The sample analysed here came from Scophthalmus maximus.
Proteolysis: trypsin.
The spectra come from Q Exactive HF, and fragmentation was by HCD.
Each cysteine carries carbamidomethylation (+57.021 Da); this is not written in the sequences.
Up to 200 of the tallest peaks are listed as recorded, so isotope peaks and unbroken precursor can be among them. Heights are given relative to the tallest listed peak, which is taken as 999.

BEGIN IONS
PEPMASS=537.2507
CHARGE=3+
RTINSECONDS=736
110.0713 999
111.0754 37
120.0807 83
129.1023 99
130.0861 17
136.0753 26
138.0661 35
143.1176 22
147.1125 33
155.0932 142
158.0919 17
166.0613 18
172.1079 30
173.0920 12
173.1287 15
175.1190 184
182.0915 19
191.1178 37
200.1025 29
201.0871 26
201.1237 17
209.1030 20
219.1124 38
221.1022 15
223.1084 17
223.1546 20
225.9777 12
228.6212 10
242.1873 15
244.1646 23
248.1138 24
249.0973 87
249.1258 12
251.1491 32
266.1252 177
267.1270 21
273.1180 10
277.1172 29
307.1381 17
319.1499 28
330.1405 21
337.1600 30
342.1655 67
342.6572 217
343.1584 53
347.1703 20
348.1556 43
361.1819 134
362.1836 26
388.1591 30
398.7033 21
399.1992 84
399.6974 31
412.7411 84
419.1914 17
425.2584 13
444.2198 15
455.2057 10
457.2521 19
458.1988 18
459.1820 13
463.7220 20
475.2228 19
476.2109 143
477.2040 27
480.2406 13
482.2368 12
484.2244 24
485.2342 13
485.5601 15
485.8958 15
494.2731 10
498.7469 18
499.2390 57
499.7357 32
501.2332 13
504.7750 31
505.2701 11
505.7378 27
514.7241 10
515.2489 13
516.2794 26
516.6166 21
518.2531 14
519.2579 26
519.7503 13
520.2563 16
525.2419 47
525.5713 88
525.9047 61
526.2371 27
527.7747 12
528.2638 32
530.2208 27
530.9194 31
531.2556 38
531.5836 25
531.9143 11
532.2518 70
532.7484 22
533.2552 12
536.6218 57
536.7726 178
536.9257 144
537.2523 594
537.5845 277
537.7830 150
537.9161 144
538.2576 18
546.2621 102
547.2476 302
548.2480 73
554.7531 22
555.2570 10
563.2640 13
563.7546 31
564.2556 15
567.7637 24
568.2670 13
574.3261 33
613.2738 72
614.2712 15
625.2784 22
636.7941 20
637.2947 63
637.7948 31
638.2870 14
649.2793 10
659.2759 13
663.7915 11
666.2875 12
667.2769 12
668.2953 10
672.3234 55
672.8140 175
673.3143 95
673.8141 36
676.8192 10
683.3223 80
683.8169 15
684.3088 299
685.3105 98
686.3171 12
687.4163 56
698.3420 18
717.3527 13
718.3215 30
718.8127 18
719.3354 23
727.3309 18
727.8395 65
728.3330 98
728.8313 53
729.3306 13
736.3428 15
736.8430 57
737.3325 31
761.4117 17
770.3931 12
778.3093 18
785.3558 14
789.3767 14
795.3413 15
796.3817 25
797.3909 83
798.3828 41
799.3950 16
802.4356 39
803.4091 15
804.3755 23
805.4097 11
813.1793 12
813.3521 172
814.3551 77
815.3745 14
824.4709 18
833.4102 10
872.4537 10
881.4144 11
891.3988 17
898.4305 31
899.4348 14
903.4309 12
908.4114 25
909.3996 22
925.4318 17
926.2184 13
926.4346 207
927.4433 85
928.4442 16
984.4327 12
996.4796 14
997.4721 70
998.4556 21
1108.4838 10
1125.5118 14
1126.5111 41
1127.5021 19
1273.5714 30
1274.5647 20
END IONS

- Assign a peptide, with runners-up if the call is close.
  HQAFEAELHAN[+0.9840]ADR, probability 99%

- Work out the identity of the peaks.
  110.0713 imm H, 111.0754 imm H iso1, 120.0807 imm F, 158.0919 y1-NH3, 172.1079 QA-CO internal, 173.0920 EA-CO internal, 175.1190 y1, 191.1178 AF-CO internal, 200.1025 QA internal, 201.0871 EA internal, 209.1030 HA internal, 219.1124 AF internal, 223.1546 LH-CO internal, 248.1138 b2-H2O, 249.0973 b2-NH3, 249.1258 FE-CO internal, 251.1491 LH internal, 266.1252 b2, 267.1270 b2 iso1, 273.1180 y2-NH3, 277.1172 FE internal, 307.1381 b5^2, 319.1499 b3-H2O, 337.1600 b3, 342.6572 b6^2, 343.1584 b6^2 iso1, 347.1703 QAF internal, 348.1556 AFE internal, 361.1819 y3, 362.1836 y3 iso1, 399.1992 y7^2, 399.6974 y7^2 iso1, 419.1914 AFEA internal, 455.2057 b8-NH3^2, 458.1988 y4-H2O, 459.1820 y4-NH3, 463.7220 b8^2, 476.2109 y4, 484.2244 b4, 499.2390 y9^2, 530.2208 y5-NH3, 532.2518 b9^2, 532.7484 b9^2 iso1, 533.2552 b9^2 iso2, 537.2523 parent^3, 537.5845 parent^3 iso1, 537.9161 parent^3 iso2, 547.2476 y5, 548.2480 y5 iso1, 554.7531 y10-H2O^2, 555.2570 y10-H2O^2 iso1, 563.7546 y10^2, 564.2556 y10^2 iso1, 567.7637 b10^2, 568.2670 b10^2 iso1, 613.2738 b5, 625.2784 b11^2, 637.2947 y11^2, 637.7948 y11^2 iso1, 667.2769 b6-NH3, 672.8140 y12^2, 673.3143 y12^2 iso1, 673.8141 y12^2 iso2, 684.3088 b6, 685.3105 b6 iso1, 686.3171 b6 iso2, 718.3215 b13^2, 727.8395 y13-H2O^2, 728.3330 y13-NH3^2, 728.8313 y13-NH3^2 iso1, 729.3306 y13-NH3^2 iso2, 736.8430 y13^2, 785.3558 a7, 795.3413 b7-H2O, 797.3909 y7, 813.3521 b7, 814.3551 b7 iso1, 909.3996 b8-NH3, 926.4346 b8, 927.4433 b8 iso1, 928.4442 b8 iso2, 997.4721 y9, 1126.5111 y10, 1273.5714 y11, 1274.5647 y11 iso1

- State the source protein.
  Spectrin alpha chain, non-erythrocytic 1 (F2P81_016416, A0A6A4SL42), residues 1668 to 1681; it is shared, with other genes numbering 2.